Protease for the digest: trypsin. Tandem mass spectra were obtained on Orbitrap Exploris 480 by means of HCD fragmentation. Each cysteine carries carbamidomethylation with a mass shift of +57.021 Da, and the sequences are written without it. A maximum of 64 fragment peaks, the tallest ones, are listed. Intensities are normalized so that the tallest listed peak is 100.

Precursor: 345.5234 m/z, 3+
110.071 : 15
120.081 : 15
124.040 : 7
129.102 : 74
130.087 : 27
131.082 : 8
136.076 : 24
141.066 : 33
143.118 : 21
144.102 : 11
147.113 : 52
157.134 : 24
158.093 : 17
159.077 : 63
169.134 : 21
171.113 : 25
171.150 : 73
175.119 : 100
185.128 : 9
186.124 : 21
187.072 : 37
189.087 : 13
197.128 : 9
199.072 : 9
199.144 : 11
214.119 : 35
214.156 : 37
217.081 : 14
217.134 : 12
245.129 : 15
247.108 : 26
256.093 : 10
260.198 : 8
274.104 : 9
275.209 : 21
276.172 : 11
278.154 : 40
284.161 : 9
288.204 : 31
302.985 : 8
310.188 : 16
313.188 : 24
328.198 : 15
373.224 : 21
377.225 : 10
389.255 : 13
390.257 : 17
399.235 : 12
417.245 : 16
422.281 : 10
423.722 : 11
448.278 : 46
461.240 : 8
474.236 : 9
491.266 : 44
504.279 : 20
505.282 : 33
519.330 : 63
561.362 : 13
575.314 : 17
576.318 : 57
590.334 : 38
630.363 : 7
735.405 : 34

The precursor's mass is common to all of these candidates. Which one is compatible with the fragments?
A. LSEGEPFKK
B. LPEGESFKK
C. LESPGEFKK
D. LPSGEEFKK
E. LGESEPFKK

Option E. Match counts for b and y ions: 5 for A, 4 for B, 4 for C, 4 for D and 7 for E.

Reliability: very high
Peak identities:
| m/z | ion |
|---|---|
| 120.081 | imm(F) |
| 129.102 | y1-18 |
| 130.087 | y1-17 |
| 143.118 | a2 |
| 147.113 | y1 |
| 171.113 | b2 |
| 275.209 | y2 |
| 422.281 | y3 |
| 423.722 | y7-18(2+) |
| 461.240 | y8(2+) |
| 519.330 | y4 |
| 630.363 | y5-18 |
| 735.405 | y6 |